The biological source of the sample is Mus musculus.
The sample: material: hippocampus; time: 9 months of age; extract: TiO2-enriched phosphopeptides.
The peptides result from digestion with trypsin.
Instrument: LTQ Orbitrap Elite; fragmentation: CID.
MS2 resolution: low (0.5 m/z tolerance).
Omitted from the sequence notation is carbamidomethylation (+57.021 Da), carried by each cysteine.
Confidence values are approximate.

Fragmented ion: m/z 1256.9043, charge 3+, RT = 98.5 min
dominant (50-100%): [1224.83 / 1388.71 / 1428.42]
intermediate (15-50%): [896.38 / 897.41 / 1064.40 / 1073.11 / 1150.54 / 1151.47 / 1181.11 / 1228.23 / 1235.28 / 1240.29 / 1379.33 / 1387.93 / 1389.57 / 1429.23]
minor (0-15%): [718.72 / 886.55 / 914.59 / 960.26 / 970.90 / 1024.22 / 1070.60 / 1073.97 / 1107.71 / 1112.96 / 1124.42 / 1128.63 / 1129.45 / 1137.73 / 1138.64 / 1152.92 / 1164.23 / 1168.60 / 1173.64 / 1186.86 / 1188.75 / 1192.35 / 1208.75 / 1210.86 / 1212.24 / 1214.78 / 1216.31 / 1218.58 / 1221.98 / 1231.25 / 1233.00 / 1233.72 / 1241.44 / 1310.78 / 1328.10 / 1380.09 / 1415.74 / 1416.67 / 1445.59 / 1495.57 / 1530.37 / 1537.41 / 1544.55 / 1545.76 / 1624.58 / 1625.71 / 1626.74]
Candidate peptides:
  EGS(ph)LGDELLPLGYAEPEPQEGASAGAPS(ph)PTLELASR [toss-up]
  EGSLGDELLPLGY(ph)AEPEPQEGASAGAPS(ph)PTLELASR [long shot]
  EGSLGDELLPLGYAEPEPQEGAS(ph)AGAPS(ph)PTLELASR [long shot]
  EGS(ph)LGDELLPLGYAEPEPQEGASAGAPSPTLELAS(ph)R [long shot]
Matched peaks (best match):
886.55: y8
896.38: b9-H3PO4
897.41: b9-H3PO4 iso1
960.26: y19²⁺
1024.22: y21-H3PO4²⁺ or y20²⁺
1073.11: y21²⁺
1128.63: y22-H2O²⁺
1137.73: y22²⁺
1150.54: y10
1151.47: y10 iso1
1210.86: b23²⁺
1495.57: b14
1624.58: b15
1625.71: b15 iso1